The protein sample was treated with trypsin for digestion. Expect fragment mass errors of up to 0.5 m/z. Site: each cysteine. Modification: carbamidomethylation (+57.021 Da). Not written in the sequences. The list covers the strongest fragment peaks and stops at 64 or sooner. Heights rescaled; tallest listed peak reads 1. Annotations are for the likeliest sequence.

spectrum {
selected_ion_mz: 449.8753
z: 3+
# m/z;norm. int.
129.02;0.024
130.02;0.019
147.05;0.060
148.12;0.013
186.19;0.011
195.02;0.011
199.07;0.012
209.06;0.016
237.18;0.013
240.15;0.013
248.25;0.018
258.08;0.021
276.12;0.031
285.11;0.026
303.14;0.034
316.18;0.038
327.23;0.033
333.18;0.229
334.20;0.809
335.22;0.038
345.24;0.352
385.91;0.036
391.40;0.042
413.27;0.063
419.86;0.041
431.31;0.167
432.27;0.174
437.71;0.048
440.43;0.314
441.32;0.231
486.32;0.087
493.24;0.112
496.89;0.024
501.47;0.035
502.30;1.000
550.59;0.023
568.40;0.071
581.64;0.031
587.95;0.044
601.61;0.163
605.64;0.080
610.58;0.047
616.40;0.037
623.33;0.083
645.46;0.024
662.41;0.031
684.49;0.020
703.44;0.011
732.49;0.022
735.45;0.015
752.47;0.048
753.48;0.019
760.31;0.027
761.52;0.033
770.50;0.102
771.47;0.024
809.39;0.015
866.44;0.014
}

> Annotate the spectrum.
y1 = 147.05 | y3 = 345.24 | y6 = 645.46 | y7 = 732.49 | y8^2+ = 440.43 | y12^2+ = 605.64 | b8 = 760.31 | b10^2+ = 502.30 | b11^2+ = 550.59 | b12^2+ = 601.61 | y1-H2O = 129.02 | y3-H2O = 327.23 | y8-H2O^2+ = 431.31 | b10-H2O^2+ = 493.24

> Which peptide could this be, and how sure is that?
#1 HGGGCFSGKDPTK [99%]

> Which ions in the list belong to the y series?
y1, y3, y6, y7, y8 and y12.

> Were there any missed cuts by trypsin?
The count is 1, after K9.

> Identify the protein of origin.
S-adenosylmethionine synthase (metK, A6QHX0), residues 271 to 283.

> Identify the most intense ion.
m/z 502.30 = b10^2+; the first 10 residues (HGGGCFSGKD), charge 2+.